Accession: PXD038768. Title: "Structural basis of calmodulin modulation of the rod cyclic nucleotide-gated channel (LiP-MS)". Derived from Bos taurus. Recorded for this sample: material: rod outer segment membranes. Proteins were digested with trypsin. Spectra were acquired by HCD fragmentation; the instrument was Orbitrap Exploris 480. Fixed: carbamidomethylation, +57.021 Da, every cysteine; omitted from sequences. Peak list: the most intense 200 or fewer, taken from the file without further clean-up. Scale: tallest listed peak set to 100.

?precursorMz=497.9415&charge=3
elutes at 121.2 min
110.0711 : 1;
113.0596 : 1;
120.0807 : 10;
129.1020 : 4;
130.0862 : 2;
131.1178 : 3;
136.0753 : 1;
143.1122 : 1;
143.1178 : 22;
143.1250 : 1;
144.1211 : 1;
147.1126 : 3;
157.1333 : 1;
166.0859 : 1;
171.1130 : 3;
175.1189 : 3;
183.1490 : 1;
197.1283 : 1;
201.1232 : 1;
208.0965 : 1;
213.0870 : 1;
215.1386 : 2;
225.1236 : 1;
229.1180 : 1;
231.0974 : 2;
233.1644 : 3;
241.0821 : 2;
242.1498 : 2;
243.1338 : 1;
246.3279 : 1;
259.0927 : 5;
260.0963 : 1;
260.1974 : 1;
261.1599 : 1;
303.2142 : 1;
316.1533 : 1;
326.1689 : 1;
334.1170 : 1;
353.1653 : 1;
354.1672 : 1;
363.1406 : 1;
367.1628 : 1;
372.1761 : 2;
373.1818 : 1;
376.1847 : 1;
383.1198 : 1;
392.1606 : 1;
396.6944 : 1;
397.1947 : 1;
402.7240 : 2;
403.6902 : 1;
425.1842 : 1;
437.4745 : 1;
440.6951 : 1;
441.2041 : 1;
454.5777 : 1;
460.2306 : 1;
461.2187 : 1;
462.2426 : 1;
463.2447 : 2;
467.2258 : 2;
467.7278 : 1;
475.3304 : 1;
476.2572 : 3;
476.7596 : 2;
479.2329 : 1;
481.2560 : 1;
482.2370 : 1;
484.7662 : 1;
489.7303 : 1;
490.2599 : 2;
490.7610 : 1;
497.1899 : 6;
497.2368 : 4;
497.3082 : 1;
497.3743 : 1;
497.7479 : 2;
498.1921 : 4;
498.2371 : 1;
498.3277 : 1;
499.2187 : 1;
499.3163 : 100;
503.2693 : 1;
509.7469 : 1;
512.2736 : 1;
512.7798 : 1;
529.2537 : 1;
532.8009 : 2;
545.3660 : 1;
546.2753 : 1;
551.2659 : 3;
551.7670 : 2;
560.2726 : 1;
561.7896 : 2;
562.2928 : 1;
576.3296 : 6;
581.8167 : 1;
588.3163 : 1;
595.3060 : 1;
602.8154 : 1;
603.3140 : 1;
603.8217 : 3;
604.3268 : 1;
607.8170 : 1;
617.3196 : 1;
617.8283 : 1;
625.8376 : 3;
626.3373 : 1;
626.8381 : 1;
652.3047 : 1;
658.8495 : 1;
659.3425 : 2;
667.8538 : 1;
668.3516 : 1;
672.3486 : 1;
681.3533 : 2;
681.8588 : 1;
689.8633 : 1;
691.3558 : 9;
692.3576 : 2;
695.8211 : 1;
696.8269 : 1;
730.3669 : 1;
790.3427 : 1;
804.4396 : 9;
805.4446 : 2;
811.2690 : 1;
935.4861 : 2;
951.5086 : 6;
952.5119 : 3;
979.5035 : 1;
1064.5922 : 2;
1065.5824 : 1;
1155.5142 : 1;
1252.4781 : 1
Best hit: LQAGVPETIATLLK and a calcium ion in place of two protons (+37.947 Da), position not fixed by the fragments
ID confidence: tentative, 40%
Precursor neutral mass: 1490.803 Da
Fragment matches:
y1 147.1126
y2 260.1974
y5 545.3660
y9 2+ 512.2736
y12 2+ 625.8376
y13 2+ 689.8633
b2 242.1498
y1-H2O 129.1020
y1-NH3 130.0862
y9-H2O 2+ 503.2693
y12-NH3 2+ 617.3196
y13-NH3 2+ 681.3533
b2-NH3 225.1236
y9 2+ isotope 512.7798
y12 2+ isotope 626.3373
y12 2+ 2nd isotope 626.8381
y13-NH3 2+ isotope 681.8588